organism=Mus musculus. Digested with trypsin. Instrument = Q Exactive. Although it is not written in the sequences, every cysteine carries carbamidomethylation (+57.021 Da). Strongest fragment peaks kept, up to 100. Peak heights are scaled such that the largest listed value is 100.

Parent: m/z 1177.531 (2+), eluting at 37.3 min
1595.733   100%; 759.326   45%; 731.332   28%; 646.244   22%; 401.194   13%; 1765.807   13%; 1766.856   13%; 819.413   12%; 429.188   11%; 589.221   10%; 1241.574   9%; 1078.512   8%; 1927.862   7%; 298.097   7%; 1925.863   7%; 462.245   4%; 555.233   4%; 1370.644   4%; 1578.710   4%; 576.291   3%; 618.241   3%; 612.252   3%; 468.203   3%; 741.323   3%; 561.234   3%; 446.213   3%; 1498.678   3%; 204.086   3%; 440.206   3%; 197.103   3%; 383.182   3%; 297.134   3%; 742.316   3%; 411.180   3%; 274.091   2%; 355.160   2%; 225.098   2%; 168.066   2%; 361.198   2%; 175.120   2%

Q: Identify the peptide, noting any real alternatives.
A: FGSHCGIPEQYCVSGVNTWR, 99%

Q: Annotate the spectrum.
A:
ion	m/z
y1	175.120
int(SH-CO)	197.103
int(SH)	225.098
int(HC)	298.097
int(PEQ)	355.160
y2	361.198
a4	401.194
b4-H2O	411.180
b4	429.188
y3	462.245
int(HCGI)	468.203
y4	576.291
b5	589.221
b6	646.244
a7	731.332
b7-H2O	741.323
b7	759.326
y7	819.413
y9	1078.512
y10	1241.574
y12	1498.678
y13-NH3	1578.710
y13	1595.733
y16	1925.863

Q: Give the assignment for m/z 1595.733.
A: m/z 1595.733 is assigned as y13, that is, the last 13 residues (PEQYCVSGVNTWR), charge 1+.

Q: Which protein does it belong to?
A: Myoferlin (Myof, Q69ZN7), residues 1636 to 1655.

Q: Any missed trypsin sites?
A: No site was missed.